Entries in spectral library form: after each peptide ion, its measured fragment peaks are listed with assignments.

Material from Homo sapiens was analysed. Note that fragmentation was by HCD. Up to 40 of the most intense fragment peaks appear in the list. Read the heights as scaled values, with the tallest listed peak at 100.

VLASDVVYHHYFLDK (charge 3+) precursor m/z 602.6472
110.072	6	Imm-H
120.081	13	Imm-F
129.103	11	y1-H2O
130.087	8	y1-NH3
136.076	6	Imm-Y
147.113	12	y1
185.165	100	a2
187.108	6	?
213.160	36	b2
215.139	9	?
219.150	7	?
243.135	8	?
256.093	13	int ASD-H2O
262.140	20	y2
274.104	19	int ASD
301.130	9	int YH
302.135	10	int SDV
345.178	15	?
373.173	16	int ASDV
375.224	12	y3
420.178	5	?
522.294	13	y4
562.275	5	?
611.307	5	y9(2+)
660.841	7	y10(2+)
661.344	8	y10(2+) M+1
676.311	8	?
685.357	13	y5
724.336	5	?
761.870	7	y12(2+)
762.372	7	y12(2+) M+1
788.885	5	?
797.390	16	y13(2+)
797.891	18	y13(2+) M+1
822.417	19	y6
853.934	5	y14(2+)
909.418	5	?
959.478	18	y7
1122.539	22	y8
1221.602	10	y9
Estimated probability: 99%

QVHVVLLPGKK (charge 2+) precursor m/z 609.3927
110.072	26	Imm-H
129.103	39	y1-H2O
130.087	9	y1-NH3
147.113	8	y1
182.130	26	?
183.114	10	?
186.125	16	int GK
200.141	11	a2
209.141	16	int VH-CO
210.125	20	b2-H2O
237.136	22	int VH
283.178	55	int PGK
318.193	9	?
320.172	10	?
336.205	10	int VHV
347.184	20	b3-H2O
348.168	43	b3-NH3
355.071	23	?
365.195	17	b3
411.273	9	y4-H2O
419.243	12	?
429.285	100	y4
446.254	13	b4-H2O
447.238	28	b4-NH3
495.828	22	y9(2+)
542.367	17	y5
545.322	13	b5-H2O
546.309	24	b5-NH3
562.373	19	?
591.384	10	?
600.389	18	precursor-H2O(2+)
600.884	24	precursor-NH3(2+)
655.453	15	y6
658.411	16	b6-H2O
659.393	25	b6-NH3
676.419	8	b6
754.524	60	y7
771.494	9	b7-H2O
853.595	32	y8
990.649	23	y9
Estimated probability: 99%

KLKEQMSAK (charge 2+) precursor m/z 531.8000
101.108	6	a1
110.072	8	?
129.102	100	y1-H2O
130.086	10	y1-NH3
131.118	2	?
147.113	20	y1
197.164	7	?
218.151	6	y2
224.176	3	b2-H2O
240.134	4	?
242.150	4	?
242.186	8	b2
305.182	7	y3
326.147	2	?
383.176	3	?
411.213	7	y7(2+)
420.224	3	?
436.223	4	y4
452.262	5	?
467.230	4	?
467.753	3	y8(2+)
499.791	6	?
514.275	3	?
514.775	4	?
522.800	6	precursor-H2O(2+)
523.290	21	precursor-NH3(2+)
546.285	3	?
564.282	8	y5
607.391	5	?
643.342	16	?
675.309	4	y6-H2O
693.324	24	y6
803.408	2	y7-H2O
806.399	9	?
821.418	43	y7
823.410	12	?
845.459	2	b7
916.491	8	b8
917.471	5	y8-NH3
934.502	30	y8
Estimated probability: 90%

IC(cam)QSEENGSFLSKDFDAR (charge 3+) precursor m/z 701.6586
120.082	7	Imm-F
121.044	10	?
143.119	98	?
171.114	39	?
175.120	8	y1
181.062	6	?
215.050	11	?
217.084	6	int SE
232.077	24	?
246.158	100	y2
274.124	11	b2
291.151	5	?
315.042	12	?
319.109	6	?
508.255	20	y4
604.616	5	?
621.816	13	y11(2+)
623.283	22	y5
678.836	26	y12(2+)
734.355	10	y6-NH3
743.358	24	y13(2+)
751.382	12	y6
798.876	8	y14-H2O(2+)
807.880	26	y14(2+)
838.412	39	y7
842.392	9	y15-H2O(2+)
851.396	70	y15(2+)
899.562	5	?
906.916	17	y16-NH3(2+)
915.429	6	y16(2+)
949.413	6	?
951.500	22	y8
957.923	7	?
958.424	9	?
966.931	40	?
1098.568	16	y9
1185.598	8	y10
1242.620	13	y11
1356.666	10	y12
1456.632	9	?
Estimated probability: 99%